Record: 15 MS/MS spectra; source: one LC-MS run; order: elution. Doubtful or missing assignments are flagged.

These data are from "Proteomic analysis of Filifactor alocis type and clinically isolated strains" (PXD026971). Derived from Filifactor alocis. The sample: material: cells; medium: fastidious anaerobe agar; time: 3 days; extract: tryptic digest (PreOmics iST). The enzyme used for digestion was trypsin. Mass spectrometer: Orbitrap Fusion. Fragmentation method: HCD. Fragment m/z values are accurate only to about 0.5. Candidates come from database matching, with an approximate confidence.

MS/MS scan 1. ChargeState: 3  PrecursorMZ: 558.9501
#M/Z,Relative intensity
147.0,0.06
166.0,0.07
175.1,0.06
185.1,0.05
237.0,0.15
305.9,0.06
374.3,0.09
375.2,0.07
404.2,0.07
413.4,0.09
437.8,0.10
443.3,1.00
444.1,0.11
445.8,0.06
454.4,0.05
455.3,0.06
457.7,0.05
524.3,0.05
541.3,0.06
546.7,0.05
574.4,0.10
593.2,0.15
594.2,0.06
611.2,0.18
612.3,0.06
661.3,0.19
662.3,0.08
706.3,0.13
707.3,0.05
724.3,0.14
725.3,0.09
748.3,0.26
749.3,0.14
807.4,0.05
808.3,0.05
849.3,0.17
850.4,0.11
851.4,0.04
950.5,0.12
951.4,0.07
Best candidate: VHTADSITTSSAEVQK picked at isotope +1
Est. probability: 99%
Mods: none
Share of listed intensity explained: 58%
Bonds covered: 10 of 15
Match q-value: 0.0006
Order taken from the database: V1-H2, T3-D5, A12-E13, V14-Q15
Fragment assignments:
m/z 147.0: y1
m/z 237.0: b2
m/z 374.3: y3
m/z 404.2: b8-H2O²⁺
m/z 413.4: b8²⁺
m/z 524.3: b5
m/z 574.4: y5
m/z 593.2: b6-H2O
m/z 594.2: b6-H2O 13C
m/z 611.2: b6
m/z 612.3: b6 13C
m/z 661.3: y6
m/z 662.3: y6 13C
m/z 706.3: b7-H2O
m/z 707.3: b7-H2O 13C
m/z 724.3: b7
m/z 725.3: b7 13C
m/z 748.3: y7
m/z 749.3: y7 13C
m/z 807.4: b8-H2O
m/z 849.3: y8
m/z 850.4: y8 13C
m/z 950.5: y9
m/z 951.4: y9 13C

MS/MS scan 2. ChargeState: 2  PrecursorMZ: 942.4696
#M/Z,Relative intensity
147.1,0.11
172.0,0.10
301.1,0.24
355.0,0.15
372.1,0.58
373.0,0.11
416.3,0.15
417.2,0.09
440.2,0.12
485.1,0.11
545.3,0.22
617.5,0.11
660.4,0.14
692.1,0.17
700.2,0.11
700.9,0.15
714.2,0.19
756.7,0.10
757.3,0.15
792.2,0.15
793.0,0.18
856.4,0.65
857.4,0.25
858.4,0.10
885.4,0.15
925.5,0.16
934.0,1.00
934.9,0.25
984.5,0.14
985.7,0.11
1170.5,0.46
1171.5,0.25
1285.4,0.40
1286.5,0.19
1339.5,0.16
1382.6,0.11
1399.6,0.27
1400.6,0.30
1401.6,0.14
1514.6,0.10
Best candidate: NGEAINN(deam)GEKPVDELGVK
Est. probability: 98%
Mods: deamidation on N7
Share of listed intensity explained: 63%
Bonds covered: 13 of 17
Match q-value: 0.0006
Order taken from the database: G8-E9, P11-V12, L15-V17
Fragment assignments:
m/z 147.1: y1
m/z 172.0: b2
m/z 301.1: b3
m/z 355.0: b4-NH3
m/z 372.1: b4
m/z 373.0: b4 13C
m/z 416.3: y4
m/z 485.1: b5
m/z 545.3: y5
m/z 660.4: y6
m/z 700.2: y13²⁺
m/z 714.2: b7
m/z 757.3: y14²⁺
m/z 856.4: y8
m/z 857.4: y8 13C
m/z 885.4: y17²⁺
m/z 984.5: y9
m/z 1170.5: y11
m/z 1171.5: y11 13C
m/z 1285.4: y12
m/z 1286.5: y12 13C
m/z 1339.5: b13
m/z 1382.6: y13-NH3
m/z 1399.6: y13

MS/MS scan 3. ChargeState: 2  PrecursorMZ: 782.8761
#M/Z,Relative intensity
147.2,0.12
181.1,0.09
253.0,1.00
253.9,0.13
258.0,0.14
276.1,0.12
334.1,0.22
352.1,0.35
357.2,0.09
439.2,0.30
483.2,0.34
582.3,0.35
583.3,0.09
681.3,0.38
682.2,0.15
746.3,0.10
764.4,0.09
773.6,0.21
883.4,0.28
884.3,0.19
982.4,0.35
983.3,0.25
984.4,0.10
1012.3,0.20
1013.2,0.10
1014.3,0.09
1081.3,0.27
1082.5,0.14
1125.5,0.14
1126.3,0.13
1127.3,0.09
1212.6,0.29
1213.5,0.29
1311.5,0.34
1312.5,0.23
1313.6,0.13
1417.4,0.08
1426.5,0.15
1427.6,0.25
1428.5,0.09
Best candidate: HDVMVVSDEIYEK picked at isotope +1
Est. probability: 99%
Mods: none
Share of listed intensity explained: 73%
Bonds covered: 10 of 12
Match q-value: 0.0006
Order taken from the database: S7-E9
Fragment assignments:
m/z 147.2: y1
m/z 253.0: b2
m/z 258.0: y2-H2O
m/z 276.1: y2
m/z 334.1: b3-H2O
m/z 352.1: b3
m/z 439.2: y3
m/z 483.2: b4
m/z 582.3: b5
m/z 583.3: b5 13C
m/z 681.3: y5 or b6
m/z 773.6: parent-H2O²⁺
m/z 883.4: y7
m/z 884.3: y7 13C
m/z 982.4: y8
m/z 983.3: y8 13C
m/z 1012.3: b9
m/z 1013.2: b9 13C
m/z 1125.5: b10
m/z 1212.6: y10
m/z 1311.5: y11
m/z 1312.5: y11 13C
m/z 1426.5: y12

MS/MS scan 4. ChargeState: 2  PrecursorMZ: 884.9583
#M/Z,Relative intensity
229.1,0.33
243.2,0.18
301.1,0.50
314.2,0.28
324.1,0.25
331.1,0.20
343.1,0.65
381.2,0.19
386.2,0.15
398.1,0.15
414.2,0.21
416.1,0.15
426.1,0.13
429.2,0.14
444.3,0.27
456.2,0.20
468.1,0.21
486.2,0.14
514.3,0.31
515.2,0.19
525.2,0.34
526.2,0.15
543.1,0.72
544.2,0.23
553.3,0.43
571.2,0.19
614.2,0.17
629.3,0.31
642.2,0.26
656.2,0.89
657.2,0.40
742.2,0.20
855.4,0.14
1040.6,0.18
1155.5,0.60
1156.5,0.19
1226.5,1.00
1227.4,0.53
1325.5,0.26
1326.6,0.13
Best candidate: AGSDLVAN(deam)GQIIDGNPVK
Est. probability: 98%
Mods: deamidation on N8
Share of listed intensity explained: 57%
Bonds covered: 10 of 17
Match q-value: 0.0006
Order taken from the database: A1-D4, G9-Q10, G14-N15, P16-K18
Fragment assignments:
m/z 331.1: b4
m/z 343.1: y3
m/z 416.1: a5
m/z 426.1: b5-H2O
m/z 444.3: b5
m/z 514.3: y5
m/z 525.2: b6-H2O
m/z 526.2: b6-H2O 13C
m/z 543.1: b6
m/z 544.2: b6 13C
m/z 614.2: b7
m/z 629.3: y6
m/z 742.2: y7
m/z 855.4: y8
m/z 1040.6: y10
m/z 1155.5: y11
m/z 1156.5: y11 13C
m/z 1226.5: y12
m/z 1227.4: y12 13C
m/z 1325.5: y13
m/z 1326.6: y13 13C

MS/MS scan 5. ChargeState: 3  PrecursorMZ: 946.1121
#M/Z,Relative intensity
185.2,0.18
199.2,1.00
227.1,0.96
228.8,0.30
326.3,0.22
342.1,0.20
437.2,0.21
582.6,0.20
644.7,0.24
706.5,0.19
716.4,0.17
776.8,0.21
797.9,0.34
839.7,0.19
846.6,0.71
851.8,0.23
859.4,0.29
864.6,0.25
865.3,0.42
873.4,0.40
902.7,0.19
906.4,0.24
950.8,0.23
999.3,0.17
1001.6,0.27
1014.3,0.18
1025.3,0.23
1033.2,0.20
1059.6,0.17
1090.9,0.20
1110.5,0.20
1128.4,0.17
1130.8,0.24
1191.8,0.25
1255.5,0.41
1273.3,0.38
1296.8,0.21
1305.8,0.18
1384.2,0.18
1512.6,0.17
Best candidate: IIVENSDFDKVFFSNSGAEANEGAM(ox)K picked at isotope +1
Est. probability: 60%
Fragment assignments:
m/z 199.2: a2
m/z 227.1: b2
m/z 326.3: b3
m/z 437.2: b4-H2O
m/z 865.3: y8
m/z 1033.2: y19²⁺
m/z 1090.9: y20²⁺
m/z 1255.5: y23²⁺

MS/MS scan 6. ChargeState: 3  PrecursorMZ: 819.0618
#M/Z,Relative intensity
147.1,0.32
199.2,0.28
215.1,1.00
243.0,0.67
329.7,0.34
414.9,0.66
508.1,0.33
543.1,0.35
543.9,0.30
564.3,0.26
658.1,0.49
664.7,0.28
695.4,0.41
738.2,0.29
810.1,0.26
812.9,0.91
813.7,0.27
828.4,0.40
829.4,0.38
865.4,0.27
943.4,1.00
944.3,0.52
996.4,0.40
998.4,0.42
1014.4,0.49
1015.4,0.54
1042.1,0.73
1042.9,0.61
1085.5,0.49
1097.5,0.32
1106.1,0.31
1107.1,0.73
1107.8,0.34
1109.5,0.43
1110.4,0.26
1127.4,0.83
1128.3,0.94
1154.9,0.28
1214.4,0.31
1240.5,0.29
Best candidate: EIEPERELMLEAADGLHDC(cam)VK picked at isotope +1
Est. probability: 99%
Mods: carbamidomethylation on C19
Share of listed intensity explained: 61%
Bonds covered: 11 of 20
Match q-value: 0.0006
Order taken from the database: E1-I2, P4-L8, G15-L16, H17-V20
Fragment assignments:
m/z 147.1: y1
m/z 215.1: a2
m/z 243.0: b2
m/z 329.7: y5²⁺
m/z 543.1: y10²⁺
m/z 564.3: b9²⁺
m/z 658.1: y5
m/z 664.7: y12²⁺
m/z 738.2: y19³⁺
m/z 812.9: parent-H2O³⁺
m/z 828.4: y7
m/z 865.4: b7-H2O
m/z 943.4: y8
m/z 944.3: y8 13C
m/z 996.4: b8
m/z 1014.4: y9
m/z 1042.1: y18²⁺
m/z 1085.5: y10
m/z 1109.5: b9-H2O
m/z 1127.4: b9
m/z 1154.9: b20²⁺
m/z 1214.4: y11
m/z 1240.5: b10

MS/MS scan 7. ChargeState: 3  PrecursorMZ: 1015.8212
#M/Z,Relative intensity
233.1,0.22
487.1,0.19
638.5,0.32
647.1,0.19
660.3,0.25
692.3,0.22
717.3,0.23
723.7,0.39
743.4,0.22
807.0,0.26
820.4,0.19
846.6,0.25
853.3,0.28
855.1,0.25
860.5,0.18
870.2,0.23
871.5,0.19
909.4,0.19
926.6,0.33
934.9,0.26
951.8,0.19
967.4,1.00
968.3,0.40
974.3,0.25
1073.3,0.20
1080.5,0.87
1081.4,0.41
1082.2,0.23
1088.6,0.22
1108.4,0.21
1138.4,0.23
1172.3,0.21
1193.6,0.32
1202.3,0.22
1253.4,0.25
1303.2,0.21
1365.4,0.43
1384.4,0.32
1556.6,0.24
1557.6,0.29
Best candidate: YNPASSRAEEFINDQEILDTIEYAQK picked at isotope +1
Est. probability: 45%
Alternative assignments: YN(deam)PASSRAEEFINDQEILDTIEYAQK (confidence 15%)
Fragment assignments (top candidate):
m/z 853.3: b15-NH3²⁺ or b15-H2O²⁺
m/z 926.6: b16²⁺
m/z 967.4: y8
m/z 968.3: y8 13C
m/z 1080.5: y9
m/z 1081.4: y9 13C
m/z 1193.6: y10
m/z 1365.4: b12
m/z 1384.4: y24²⁺

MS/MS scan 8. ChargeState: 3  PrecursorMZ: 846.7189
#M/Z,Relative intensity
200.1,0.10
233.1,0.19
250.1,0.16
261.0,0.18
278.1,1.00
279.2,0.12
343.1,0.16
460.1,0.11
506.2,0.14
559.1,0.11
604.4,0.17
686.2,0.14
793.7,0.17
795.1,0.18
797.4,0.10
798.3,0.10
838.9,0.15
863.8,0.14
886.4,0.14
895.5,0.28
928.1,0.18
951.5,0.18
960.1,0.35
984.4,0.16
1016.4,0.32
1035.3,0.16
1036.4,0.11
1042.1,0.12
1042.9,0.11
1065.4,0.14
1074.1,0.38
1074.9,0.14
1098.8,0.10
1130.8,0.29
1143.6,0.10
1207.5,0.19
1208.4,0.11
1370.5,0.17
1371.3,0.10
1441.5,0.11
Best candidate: YNIDLENSFAYGDTHGDFAM(ox)LK picked at isotope +1
Est. probability: 99%
Mods: oxidation on M20
Share of listed intensity explained: 59%
Bonds covered: 11 of 21
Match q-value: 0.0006
Order taken from the database: Y1-N2, N7-S8, G12-D13, T14-H15, G16-K22
Fragment assignments:
m/z 250.1: a2
m/z 278.1: b2
m/z 506.2: b4
m/z 604.4: y11²⁺
m/z 686.2: y12²⁺
m/z 795.1: y14²⁺
m/z 797.4: y7
m/z 886.4: y16-H2O²⁺
m/z 895.5: y16²⁺
m/z 960.1: y17²⁺
m/z 1016.4: y18²⁺
m/z 1035.3: y9
m/z 1036.4: y9 13C
m/z 1074.1: y19²⁺
m/z 1207.5: y11
m/z 1208.4: y11 13C
m/z 1370.5: y12
m/z 1371.3: y12 13C
m/z 1441.5: y13

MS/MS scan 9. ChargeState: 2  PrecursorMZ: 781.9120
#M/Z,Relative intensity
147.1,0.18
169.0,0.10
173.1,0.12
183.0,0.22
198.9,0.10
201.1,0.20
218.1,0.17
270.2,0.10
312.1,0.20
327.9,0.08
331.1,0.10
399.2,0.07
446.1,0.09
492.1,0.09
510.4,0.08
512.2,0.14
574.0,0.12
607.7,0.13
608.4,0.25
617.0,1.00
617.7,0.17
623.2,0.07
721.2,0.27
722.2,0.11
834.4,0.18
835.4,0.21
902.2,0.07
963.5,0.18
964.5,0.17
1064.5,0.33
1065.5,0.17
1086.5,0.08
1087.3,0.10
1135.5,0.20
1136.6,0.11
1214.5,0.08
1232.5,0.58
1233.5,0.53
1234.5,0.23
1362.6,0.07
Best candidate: LSEPATELFQDLAK picked at isotope +1
Est. probability: 99%
Mods: none
Share of listed intensity explained: 69%
Bonds covered: 12 of 13
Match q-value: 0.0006
Order taken from the database: L1-S2
Fragment assignments:
m/z 147.1: y1
m/z 173.1: a2
m/z 183.0: b2-H2O
m/z 201.1: b2
m/z 218.1: y2
m/z 312.1: b3-H2O
m/z 331.1: y3
m/z 399.2: a4
m/z 446.1: y4
m/z 574.0: y5
m/z 617.0: y11²⁺
m/z 721.2: y6
m/z 722.2: y6 13C
m/z 834.4: y7
m/z 963.5: y8
m/z 1064.5: y9
m/z 1065.5: y9 13C
m/z 1135.5: y10
m/z 1136.6: y10 13C
m/z 1232.5: y11
m/z 1233.5: y11 13C

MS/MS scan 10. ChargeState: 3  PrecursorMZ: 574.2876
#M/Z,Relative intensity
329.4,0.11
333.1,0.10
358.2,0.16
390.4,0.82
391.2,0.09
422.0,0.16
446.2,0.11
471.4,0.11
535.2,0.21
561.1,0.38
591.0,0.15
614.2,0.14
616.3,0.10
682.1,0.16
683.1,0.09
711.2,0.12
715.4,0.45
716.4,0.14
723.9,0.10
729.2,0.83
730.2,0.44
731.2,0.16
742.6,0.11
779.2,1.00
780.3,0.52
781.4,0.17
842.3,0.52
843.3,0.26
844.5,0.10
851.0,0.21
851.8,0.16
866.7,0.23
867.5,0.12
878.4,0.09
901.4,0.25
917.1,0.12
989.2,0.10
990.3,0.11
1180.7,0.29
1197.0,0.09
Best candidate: C(cam)GDIDPAIVPFLM(ox)QK picked at isotope +1
Est. probability: 99%
Mods: carbamidomethylation on C1 and oxidation on M13
Share of listed intensity explained: 59%
Bonds covered: 7 of 14
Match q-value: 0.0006
Order taken from the database: C1-D3, P6-A7, P10-F11, L12-K15
Fragment assignments:
m/z 333.1: b3
m/z 390.4: y6²⁺
m/z 422.0: y3 or b8²⁺
m/z 446.2: b4
m/z 471.4: b9²⁺
m/z 535.2: y4
m/z 561.1: b5
m/z 711.2: b7-H2O
m/z 729.2: b7
m/z 730.2: b7 13C
m/z 779.2: y6
m/z 780.3: y6 13C
m/z 842.3: b8
m/z 843.3: b8 13C
m/z 878.4: y7

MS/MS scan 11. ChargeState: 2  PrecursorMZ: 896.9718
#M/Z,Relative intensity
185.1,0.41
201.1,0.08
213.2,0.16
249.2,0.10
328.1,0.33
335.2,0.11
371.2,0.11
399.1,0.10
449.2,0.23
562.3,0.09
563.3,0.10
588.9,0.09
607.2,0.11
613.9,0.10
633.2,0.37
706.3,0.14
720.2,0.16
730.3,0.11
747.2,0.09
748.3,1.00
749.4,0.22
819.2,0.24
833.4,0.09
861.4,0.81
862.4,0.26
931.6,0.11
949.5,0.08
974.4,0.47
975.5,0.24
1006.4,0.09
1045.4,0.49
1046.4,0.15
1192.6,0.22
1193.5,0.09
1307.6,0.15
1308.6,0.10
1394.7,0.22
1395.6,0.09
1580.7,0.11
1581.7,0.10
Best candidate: VIDASDFAIIN(deam)AINSTK
Est. probability: 98%
Mods: deamidation on N11
Share of listed intensity explained: 84%
Bonds covered: 12 of 16
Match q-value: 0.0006
Order taken from the database: V1-I2, F7-A8, S15-K17
Fragment assignments:
m/z 185.1: a2
m/z 213.2: b2
m/z 328.1: b3
m/z 335.2: y3
m/z 371.2: a4
m/z 399.1: b4
m/z 449.2: y4
m/z 562.3: y5
m/z 633.2: y6
m/z 720.2: a7
m/z 730.3: y7-H2O or b7-H2O
m/z 748.3: y7
m/z 749.4: y7 13C
m/z 819.2: b8
m/z 861.4: y8
m/z 862.4: y8 13C
m/z 974.4: y9
m/z 975.5: y9 13C
m/z 1045.4: y10 or b10
m/z 1192.6: y11
m/z 1193.5: y11 13C
m/z 1307.6: y12
m/z 1308.6: y12 13C
m/z 1394.7: y13
m/z 1395.6: y13 13C
m/z 1580.7: y15
m/z 1581.7: y15 13C

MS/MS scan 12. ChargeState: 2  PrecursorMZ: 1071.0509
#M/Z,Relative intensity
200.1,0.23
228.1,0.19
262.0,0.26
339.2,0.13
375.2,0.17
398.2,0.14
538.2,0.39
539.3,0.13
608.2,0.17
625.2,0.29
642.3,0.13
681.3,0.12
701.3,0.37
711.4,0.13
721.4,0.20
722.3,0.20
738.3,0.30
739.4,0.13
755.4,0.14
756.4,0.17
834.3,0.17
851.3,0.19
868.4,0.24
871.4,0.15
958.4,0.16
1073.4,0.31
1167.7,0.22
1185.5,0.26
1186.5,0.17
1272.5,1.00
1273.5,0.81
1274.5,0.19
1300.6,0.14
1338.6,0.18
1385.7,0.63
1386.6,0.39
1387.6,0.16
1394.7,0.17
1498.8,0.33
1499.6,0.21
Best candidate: NLGDNQLISLNSGIYYLDK picked at isotope +1
Est. probability: 95%
Mods: none
Share of listed intensity explained: 72%
Bonds covered: 11 of 18
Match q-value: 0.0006
Order taken from the database: N1-L2, G3-Q6, L10-N11, G13-I14, D18-K19
Fragment assignments:
m/z 200.1: a2
m/z 228.1: b2
m/z 262.0: y2
m/z 375.2: y3
m/z 538.2: y4
m/z 539.3: y4 13C
m/z 625.2: b6-NH3
m/z 642.3: b6
m/z 701.3: y5
m/z 738.3: b7-NH3
m/z 739.4: b7-NH3 13C
m/z 755.4: b7
m/z 851.3: b8-NH3
m/z 868.4: b8
m/z 871.4: y7
m/z 958.4: y8
m/z 1185.5: y10
m/z 1186.5: y10 13C
m/z 1272.5: y11
m/z 1273.5: y11 13C
m/z 1385.7: y12
m/z 1386.6: y12 13C
m/z 1498.8: y13
m/z 1499.6: y13 13C

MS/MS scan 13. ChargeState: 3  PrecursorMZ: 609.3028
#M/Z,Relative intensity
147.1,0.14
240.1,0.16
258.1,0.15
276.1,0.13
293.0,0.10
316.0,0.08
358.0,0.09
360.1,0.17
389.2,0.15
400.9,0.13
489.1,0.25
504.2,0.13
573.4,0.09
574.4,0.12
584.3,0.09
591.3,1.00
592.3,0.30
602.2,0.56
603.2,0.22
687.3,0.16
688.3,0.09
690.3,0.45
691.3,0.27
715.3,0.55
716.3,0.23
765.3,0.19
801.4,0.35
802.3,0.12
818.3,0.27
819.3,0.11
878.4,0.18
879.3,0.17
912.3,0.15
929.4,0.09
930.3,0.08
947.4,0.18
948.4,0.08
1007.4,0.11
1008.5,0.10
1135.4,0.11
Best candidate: IPFDELYEQVSDLEK picked at isotope +1
Est. probability: 99%
Mods: none
Share of listed intensity explained: 74%
Bonds covered: 10 of 14
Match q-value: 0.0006
Order taken from the database: I1-E5
Fragment assignments:
m/z 147.1: y1
m/z 258.1: y2-H2O
m/z 276.1: y2
m/z 389.2: y3
m/z 400.9: y7-H2O²⁺
m/z 504.2: y4
m/z 584.3: b5-H2O
m/z 591.3: y5
m/z 592.3: y5 13C
m/z 602.2: b5
m/z 603.2: b5 13C
m/z 687.3: a6
m/z 690.3: y6
m/z 715.3: b6
m/z 716.3: b6 13C
m/z 801.4: y7-NH3
m/z 802.3: y7-NH3 13C
m/z 818.3: y7
m/z 819.3: y7 13C
m/z 878.4: b7
m/z 929.4: y8-H2O
m/z 947.4: y8
m/z 948.4: y8 13C
m/z 1007.4: b8
m/z 1135.4: b9

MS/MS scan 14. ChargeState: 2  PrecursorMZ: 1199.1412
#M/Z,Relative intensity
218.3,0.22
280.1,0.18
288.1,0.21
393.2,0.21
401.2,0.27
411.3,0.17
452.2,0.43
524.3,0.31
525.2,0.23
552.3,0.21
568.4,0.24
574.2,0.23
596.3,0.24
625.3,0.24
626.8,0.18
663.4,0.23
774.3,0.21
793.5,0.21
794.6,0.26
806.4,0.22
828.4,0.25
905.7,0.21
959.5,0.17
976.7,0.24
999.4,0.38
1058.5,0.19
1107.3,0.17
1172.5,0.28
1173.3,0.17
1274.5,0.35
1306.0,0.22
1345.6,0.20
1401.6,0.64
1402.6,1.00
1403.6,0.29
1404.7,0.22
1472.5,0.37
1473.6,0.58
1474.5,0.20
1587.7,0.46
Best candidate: ISVTPISLIAGATNETNYVSFAK picked at isotope +1
Est. probability: 70%
Alternative assignments: ISVTPISLIAGATN(deam)ETNYVSFAK (confidence 20%)
Fragment assignments (top candidate):
m/z 401.2: b4
m/z 452.2: y4
m/z 793.5: b8-H2O
m/z 828.4: y7
m/z 1058.5: y9
m/z 1172.5: y10
m/z 1173.3: y10 13C
m/z 1401.6: y13
m/z 1472.5: y14

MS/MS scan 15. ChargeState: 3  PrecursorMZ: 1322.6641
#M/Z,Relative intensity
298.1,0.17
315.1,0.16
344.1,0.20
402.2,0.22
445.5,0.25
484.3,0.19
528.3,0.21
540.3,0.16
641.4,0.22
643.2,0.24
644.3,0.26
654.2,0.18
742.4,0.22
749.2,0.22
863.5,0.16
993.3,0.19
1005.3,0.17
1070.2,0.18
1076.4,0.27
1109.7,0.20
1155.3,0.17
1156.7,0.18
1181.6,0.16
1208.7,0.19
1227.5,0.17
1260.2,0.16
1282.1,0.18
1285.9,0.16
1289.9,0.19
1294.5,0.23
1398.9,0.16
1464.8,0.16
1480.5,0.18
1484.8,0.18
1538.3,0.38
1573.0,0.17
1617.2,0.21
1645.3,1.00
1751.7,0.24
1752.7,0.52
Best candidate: TTIFTLGSADYTVEGVAMKLDAPVFTQDNYTMLPVR picked at isotope +1
Est. probability: 60%
Fragment assignments:
m/z 298.1: b3-H2O
m/z 484.3: y4
m/z 993.3: y8
m/z 1484.8: y12
m/z 1573.0: y28²⁺
m/z 1751.7: y15 or y32²⁺